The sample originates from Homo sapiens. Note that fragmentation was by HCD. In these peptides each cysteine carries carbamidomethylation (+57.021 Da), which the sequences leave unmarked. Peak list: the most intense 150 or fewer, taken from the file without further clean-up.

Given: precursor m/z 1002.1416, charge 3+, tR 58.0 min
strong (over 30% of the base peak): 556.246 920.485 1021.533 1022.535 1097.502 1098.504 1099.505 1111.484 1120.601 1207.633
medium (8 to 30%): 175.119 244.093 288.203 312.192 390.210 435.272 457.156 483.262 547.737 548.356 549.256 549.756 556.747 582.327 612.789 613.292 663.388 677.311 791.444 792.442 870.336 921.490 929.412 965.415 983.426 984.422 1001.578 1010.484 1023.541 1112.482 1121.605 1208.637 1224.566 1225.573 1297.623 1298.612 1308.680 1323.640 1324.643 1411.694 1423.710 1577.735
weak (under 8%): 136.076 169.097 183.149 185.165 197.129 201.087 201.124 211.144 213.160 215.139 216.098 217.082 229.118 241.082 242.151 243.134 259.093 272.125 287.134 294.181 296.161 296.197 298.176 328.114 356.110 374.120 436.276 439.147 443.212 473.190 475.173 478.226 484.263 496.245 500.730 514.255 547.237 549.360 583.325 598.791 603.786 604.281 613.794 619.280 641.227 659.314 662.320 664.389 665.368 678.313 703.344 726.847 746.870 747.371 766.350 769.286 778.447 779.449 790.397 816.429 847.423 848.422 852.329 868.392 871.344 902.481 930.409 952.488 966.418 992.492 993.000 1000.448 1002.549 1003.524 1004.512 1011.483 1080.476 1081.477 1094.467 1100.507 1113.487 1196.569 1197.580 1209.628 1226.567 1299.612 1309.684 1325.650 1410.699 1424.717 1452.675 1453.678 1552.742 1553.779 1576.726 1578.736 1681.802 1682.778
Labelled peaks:
  175.119 y1 +R
  288.203 y2 +L
  435.272 y3 +F
  548.356 y4 +L
  663.388 y5 +D
  791.444 y6 +Q
  920.485 y7 +E
  1021.533 y8 +T
  1120.601 y9 +V
  1207.633 y10 +S
  1308.680 y11 +T
  1423.710 y12 +D
  1552.742 y13 +E
  1681.802 y14 +E
  244.093 b2 +NE
  769.286 b6
  870.336 b7 +T
  983.426 b8 +L
  1111.484 b9 +Q
  556.246 b9++
  1224.566 b10 +L
  612.789 b10++
  1323.640 b11 +V
  662.320 b11++
  1452.675 b12 +E
  726.847 b12++
  902.481 y7-H2O
  1004.512 y8-NH3
  852.329 b7-H2O
  965.415 b8-H2O
  1094.467 b9-NH3
  547.237 b9-H2O++
  547.737 b9-NH3++
  603.786 b10-H2O++
  604.281 b10-NH3++
  216.098 a2
  1196.569 a10
  185.165 int. LV-CO
  197.129 int. TL-H2O
  201.124 int. VT
  213.160 int. LV
  215.139 int. TL
  217.082 int. DT
  229.118 int. VE
  241.082 int. EE-H2O
  242.151 int. LQ
  259.093 int. EE
  356.110 int. EED-H2O
  374.120 int. EED
  473.190 int. VEED
  436.276 y3 13C
  549.360 y4 13C
  556.747 b9++ 13C
  613.292 b10++ 13C
  613.794 b10++ 13C2
  664.389 y5 13C
  792.442 y6 13C
  871.344 b7 13C
  921.490 y7 13C
  966.418 b8-H2O 13C
  984.422 b8 13C
  1022.535 y8 13C
  1023.541 y8 13C2
  1112.482 b9 13C
  1113.487 b9 13C2
  1121.605 y9 13C
  1197.580 a10 13C
  1208.637 y10 13C
  1225.573 b10 13C
  1226.567 b10 13C2
  1309.684 y11 13C
  1324.643 b11 13C
  1325.650 b11 13C2
  1424.717 y12 13C
  1453.678 b12 13C
Candidate: NEMEHQTLQLVEEDTSVTEQDLFLR
How sure: 90%
Mods: none
Molecular formula: C127H202N34O48S
Calculated mass: 3003.4131 Da
Error: -3.4 ppm
Order not fixed by the main ion series: N1-E2, M3-Q6